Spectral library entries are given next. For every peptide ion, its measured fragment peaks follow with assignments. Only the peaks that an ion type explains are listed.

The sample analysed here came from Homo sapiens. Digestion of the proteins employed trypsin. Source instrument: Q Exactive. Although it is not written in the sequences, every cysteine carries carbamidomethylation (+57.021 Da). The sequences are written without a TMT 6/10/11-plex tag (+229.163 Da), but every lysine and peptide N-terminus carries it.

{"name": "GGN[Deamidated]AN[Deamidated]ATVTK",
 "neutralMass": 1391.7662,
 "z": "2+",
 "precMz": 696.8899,
 "ms2": [[230.170, 100, "cleaved tag"], [259.196, 5, "a1"], [287.191, 13, "b1"], [344.213, 5, "b2"], [358.264, 3, "y1-H2O"], [376.275, 26, "y1"], [459.239, 51, "b3"], [477.323, 20, "y2"], [502.282, 3, "a4"], [530.277, 7, "b4"], [576.391, 7, "y3"], [645.303, 67, "b5"], [677.436, 8, "y4"], [716.340, 7, "b6"], [748.474, 36, "y5"], [799.376, 4, "b7-H2O"], [817.387, 6, "b7"], [863.502, 8, "y6"], [916.455, 4, "b8"], [934.540, 5, "y7"]]}
Chance of being right: 99%